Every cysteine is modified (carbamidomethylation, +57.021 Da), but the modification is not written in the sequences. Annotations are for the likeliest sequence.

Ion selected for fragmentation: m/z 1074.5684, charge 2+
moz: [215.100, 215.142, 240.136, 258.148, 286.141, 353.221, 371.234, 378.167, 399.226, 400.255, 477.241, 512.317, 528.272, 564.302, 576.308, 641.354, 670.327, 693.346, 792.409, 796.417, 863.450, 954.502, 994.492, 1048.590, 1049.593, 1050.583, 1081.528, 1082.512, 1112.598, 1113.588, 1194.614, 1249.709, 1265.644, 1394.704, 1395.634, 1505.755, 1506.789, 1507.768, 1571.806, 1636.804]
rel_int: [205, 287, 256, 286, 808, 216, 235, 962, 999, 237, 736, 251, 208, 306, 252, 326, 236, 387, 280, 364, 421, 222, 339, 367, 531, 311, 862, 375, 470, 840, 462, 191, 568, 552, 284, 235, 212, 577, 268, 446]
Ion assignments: 564.302 = y6 | 693.346 = y7 +E | 792.409 = y8 +V | 863.450 = y9 +A | 994.492 = y10 +M | 1081.528 = y11 +S | 1194.614 = y12 +L | 1265.644 = y13 +A | 1394.704 = y14 +E | 1507.768 = y15 +L | 1636.804 = y16 +E | 286.141 = b2 +K(+27.99)E | 399.226 = b3 +L | 512.317 = b4 +L | 641.354 = b5 +E | 1049.593 = b9-H2O | 1050.583 = b9-NH3 | 258.148 = a2 | 371.234 = a3
Peptide candidates:
#1 K(+27.99)ELLELEALSMAVESTGTAK - likely, 75%
#2 (+27.99)-KELLELEALSMAVESTGTAK - long shot, 15%
Organism: Homo sapiens

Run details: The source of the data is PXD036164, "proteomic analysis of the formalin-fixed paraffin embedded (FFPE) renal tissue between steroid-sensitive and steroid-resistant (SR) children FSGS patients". Sample from Homo sapiens. Experimental condition: material: kidney biopsy, formalin-fixed paraffin-embedded; clinical group: focal segmental glomerulosclerosis (children). Peptides were generated by digestion with trypsin. Measured on Q Exactive HF (HCD).